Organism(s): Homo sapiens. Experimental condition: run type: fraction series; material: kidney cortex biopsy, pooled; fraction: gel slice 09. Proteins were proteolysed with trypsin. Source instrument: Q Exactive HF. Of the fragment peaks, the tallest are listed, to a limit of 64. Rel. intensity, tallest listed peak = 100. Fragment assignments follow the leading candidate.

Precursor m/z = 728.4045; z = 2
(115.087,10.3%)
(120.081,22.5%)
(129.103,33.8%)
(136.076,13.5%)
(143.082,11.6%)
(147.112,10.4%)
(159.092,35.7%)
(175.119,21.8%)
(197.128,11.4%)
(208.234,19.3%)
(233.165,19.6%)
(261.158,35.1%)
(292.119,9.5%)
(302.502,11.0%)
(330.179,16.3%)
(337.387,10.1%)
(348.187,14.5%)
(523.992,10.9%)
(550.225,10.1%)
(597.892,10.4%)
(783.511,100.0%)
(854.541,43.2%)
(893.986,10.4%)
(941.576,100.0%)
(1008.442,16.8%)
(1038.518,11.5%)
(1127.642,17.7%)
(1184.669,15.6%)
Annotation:
- 783.511: y7
- 941.576: y9
- 854.541: y8
- 159.092: imm(W)
- 175.119: y1
- 1127.642: y10
- 1184.669: y11
- 143.082: b2
- 115.087: a2
Candidate peptides:
1. AAEGWSAPILTLAR [99%]
Chemical formula: C66H106N18O19; Bond coverage: 7 of 13; Order not fixed by the main ion series: P8-A13